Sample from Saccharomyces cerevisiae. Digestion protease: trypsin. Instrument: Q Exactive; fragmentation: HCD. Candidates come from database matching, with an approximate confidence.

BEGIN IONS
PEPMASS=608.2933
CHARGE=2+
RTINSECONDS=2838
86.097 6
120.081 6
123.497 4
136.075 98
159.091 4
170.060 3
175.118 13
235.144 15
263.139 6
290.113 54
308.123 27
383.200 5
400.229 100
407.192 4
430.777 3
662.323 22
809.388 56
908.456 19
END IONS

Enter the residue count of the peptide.
Residue count: 10.

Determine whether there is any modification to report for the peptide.
The answer is no.

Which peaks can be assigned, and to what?
400.229 -> y(3) | 136.075 -> Y immonium | 809.388 -> y(6) | 290.113 -> b(3)-H2O | 308.123 -> b(3) | 662.323 -> y(5) | 908.456 -> y(7) | 235.144 -> internal YV-CO | 175.118 -> y(1) | 263.139 -> internal YV | 120.081 -> F immonium | 383.200 -> y(3)-NH3 | 407.192 -> b(4)

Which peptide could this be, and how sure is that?
GSYVFFDPQR (confidence 0.99)

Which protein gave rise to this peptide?
General negative regulator of transcription subunit 2 (CDC36, P06100), residues 166 to 175.

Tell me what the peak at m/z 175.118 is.
The identity of the m/z 175.118 peak is y(1): the last residue (R), charge 1+.

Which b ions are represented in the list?
b3 and b4.

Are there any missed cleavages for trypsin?
Missed sites: 0.